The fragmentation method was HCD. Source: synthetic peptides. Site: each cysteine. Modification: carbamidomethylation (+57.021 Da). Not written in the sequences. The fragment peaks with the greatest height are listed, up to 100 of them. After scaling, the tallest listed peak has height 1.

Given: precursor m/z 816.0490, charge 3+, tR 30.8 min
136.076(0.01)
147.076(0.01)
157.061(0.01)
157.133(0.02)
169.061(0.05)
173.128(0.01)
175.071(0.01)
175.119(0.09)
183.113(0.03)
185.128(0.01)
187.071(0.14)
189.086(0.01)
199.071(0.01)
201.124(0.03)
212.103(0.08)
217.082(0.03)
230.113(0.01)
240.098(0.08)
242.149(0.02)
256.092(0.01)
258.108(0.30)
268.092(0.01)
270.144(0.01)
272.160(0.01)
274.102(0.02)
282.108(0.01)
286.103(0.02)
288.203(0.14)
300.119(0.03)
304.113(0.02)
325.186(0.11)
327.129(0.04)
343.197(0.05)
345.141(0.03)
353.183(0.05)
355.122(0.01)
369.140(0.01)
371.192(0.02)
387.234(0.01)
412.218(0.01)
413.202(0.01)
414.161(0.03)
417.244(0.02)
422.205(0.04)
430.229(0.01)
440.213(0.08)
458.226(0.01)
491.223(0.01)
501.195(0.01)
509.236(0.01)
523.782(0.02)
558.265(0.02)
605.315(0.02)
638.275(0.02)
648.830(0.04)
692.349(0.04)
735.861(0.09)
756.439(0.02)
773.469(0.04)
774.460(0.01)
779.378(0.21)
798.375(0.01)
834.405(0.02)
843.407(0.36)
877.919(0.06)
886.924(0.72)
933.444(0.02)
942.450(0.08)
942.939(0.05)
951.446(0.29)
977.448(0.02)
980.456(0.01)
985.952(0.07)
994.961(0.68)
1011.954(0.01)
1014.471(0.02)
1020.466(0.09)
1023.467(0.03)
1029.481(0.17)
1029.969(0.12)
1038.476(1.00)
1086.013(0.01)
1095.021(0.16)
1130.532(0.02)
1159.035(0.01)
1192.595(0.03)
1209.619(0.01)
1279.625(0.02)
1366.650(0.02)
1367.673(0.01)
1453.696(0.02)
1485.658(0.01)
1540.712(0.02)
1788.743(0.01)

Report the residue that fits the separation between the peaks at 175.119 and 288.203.
The distance between the peaks is 113.084, which fits the residue mass of leucine or isoleucine (L/I), 113.084.

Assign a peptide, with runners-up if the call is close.
EGALSSESGASSSSYSGESLRELR 99%

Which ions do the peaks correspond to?
imm(Y) 136.076, internal-SS-28 147.076, internal-SS-18 157.061, internal-AL-28 157.133, b2-18 169.061, internal-LS-28 173.128, internal-SS 175.071, y1 175.119, internal-LS-18 183.113, internal-AL 185.128, b2 187.071, internal-SE-28 189.086, internal-SE-18 199.071, internal-LS 201.124, internal-SE 217.082, a3 230.113, b3-18 240.098, internal-GAL 242.149, internal-ESG-18 256.092, b3 258.108, internal-ALS 272.160, internal-ESG 274.102, internal-SSE-18 286.103, y2 288.203, internal-SSE 304.113, a4 343.197, internal-ESGA 345.141, b4-18 353.183, b4 371.192, y6^2+ 387.234, y3 417.244, a5 430.229, b5-18 440.213, b5 458.226, y9^2+ 523.782, y10^2+ 605.315, y11^2+ 648.830, y12^2+ 692.349, y13^2+ 735.861, y6-17 756.439, y6 773.469, y14^2+ 779.378, y16-18^2+ 834.405, y16^2+ 843.407, y17-18^2+ 877.919, y17^2+ 886.924, y18-17^2+ 942.939, y18^2+ 951.446, y19-18^2+ 985.952, y19^2+ 994.961, y20-18^2+ 1029.481, y20-17^2+ 1029.969, y20^2+ 1038.476, y21-18^2+ 1086.013, y21^2+ 1095.021, y22^2+ 1130.532, y10-17 1192.595, y10 1209.619, y11-17 1279.625, y12-17 1366.650, y13-17 1453.696, y14-17 1540.712

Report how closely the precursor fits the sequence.
The calculated m/z comes out at 816.0491, for an error of -0.2 ppm.

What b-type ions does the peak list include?
b2, b3, b4 and b5.